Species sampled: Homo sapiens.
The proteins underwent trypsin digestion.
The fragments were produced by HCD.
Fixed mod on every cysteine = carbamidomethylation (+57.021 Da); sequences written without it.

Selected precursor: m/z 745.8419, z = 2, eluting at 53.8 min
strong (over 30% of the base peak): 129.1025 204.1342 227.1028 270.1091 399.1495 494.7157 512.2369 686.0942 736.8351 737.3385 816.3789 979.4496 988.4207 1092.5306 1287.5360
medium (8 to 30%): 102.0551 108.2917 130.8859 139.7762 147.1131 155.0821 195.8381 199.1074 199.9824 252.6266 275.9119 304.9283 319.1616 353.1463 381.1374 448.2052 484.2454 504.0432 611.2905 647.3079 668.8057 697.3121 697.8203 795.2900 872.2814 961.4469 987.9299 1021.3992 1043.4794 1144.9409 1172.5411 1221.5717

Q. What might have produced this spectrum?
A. PGDEIYPRDEN(+0.98)GK - 0.99

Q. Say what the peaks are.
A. 102.0551 -> E immonium; 129.1025 -> y1-18; 147.1131 -> y1; 155.0821 -> b2; 204.1342 -> y2; 270.1091 -> b3; 319.1616 -> y3; 381.1374 -> b4-18; 399.1495 -> b4; 448.2052 -> y4; 512.2369 -> b5; 611.2905 -> y10^2; 668.8057 -> y11^2; 697.3121 -> y12^2; 697.8203 -> y12^2 13C; 736.8351 -> p-18^2; 737.3385 -> p-17^2; 816.3789 -> y7; 961.4469 -> y8-18; 979.4496 -> y8; 1043.4794 -> b9; 1092.5306 -> y9; 1221.5717 -> y10; 1287.5360 -> b11